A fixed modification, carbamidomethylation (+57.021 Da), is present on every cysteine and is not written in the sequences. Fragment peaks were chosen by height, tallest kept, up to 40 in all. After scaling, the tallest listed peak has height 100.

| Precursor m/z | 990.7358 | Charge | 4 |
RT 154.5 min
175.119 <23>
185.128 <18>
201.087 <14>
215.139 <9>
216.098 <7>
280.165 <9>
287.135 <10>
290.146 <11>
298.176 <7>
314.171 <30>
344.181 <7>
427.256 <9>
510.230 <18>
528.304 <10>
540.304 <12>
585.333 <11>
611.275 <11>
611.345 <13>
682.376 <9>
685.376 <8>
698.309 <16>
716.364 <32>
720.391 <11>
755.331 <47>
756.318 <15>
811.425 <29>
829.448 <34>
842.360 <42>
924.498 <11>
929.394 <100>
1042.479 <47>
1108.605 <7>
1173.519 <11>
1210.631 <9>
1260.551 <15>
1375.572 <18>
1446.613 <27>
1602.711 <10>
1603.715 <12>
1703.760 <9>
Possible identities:
1) LAELTGMLPVTIEAAEISQAFATGVADSMISSGSTGYDR: 99%
Modifications: none | Calculated mass: 3958.9180 Da | Bond coverage: 21 of 38 | Source protein: Bacterial extracellular solute-binding protein, family 7 (SPO3665, Q5LM98) | Position in protein: 174-212 | Observed mass: 3958.914 Da
Assigned peaks: 175.12 y1, 185.13 b2, 201.09 int AE, 215.14 int LT, 216.10 int SQ, 280.17 int PVT-H2O, 287.14 int SQA, 290.15 y2, 298.18 int PVT, 314.17 b3, 344.18 int ELT, 427.26 b4, 510.23 y4, 528.30 b5, 540.30 int PVTIE, 611.28 y5, 698.31 y6, 716.36 b7, 755.33 y7, 829.45 b8, 842.36 y8, 929.39 y9, 1042.48 y10, 1108.61 b11-H2O, 1173.52 y11, 1260.55 y12, 1375.57 y13, 1446.61 y14, 1602.71 y16, 1603.72 y16 isotope, 1703.76 y17

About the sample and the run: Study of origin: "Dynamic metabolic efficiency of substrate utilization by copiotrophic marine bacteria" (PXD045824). The study's record names Alteromonas macleodii and Ruegeria pomeroyi DSS-3. Recorded for this sample: strain: DSS-3; material: cells; medium: glucose + acetate. The digest was prepared with trypsin. Recorded on Orbitrap Fusion.